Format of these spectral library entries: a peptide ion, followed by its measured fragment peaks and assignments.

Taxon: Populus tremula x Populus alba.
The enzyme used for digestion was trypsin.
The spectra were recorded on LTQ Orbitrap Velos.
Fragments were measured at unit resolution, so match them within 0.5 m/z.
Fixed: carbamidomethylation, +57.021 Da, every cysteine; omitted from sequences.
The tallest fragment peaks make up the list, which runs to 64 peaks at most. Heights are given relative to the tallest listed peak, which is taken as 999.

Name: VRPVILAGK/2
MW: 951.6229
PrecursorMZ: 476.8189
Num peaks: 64
143.04 46
147.14 46 y1
159.04 42
175.06 81
186.07 64
197.11 63
204.07 124 y2
207.08 299
216.14 54
221.04 56
223.15 48
235.08 252
239.16 127 b2-NH3
240.10 47
243.39 47
245.01 39
249.24 45
256.10 129 b2
261.13 68
262.10 145
274.13 69
275.14 177 y3
318.09 84
334.10 176
369.17 250
370.16 159
379.86 136
380.92 156
388.37 167 y4
391.11 181
392.01 102
458.18 323
459.00 999
460.02 293
467.09 211
467.98 177
494.12 167
511.19 61
551.49 58
558.33 116
565.34 113 b5
566.47 73
592.16 90
595.07 69
613.12 141
618.33 280
619.31 208
650.47 88 a6
654.54 71
678.54 268 b6
679.43 134 b6 iso1
684.40 70
697.49 205 y7
717.36 332
718.36 152
749.54 248 b7
750.54 165
751.59 40
769.64 87
806.58 124 b8
807.57 41 b8 iso1
812.42 56
824.61 75
825.48 43
Estimated confidence: 99%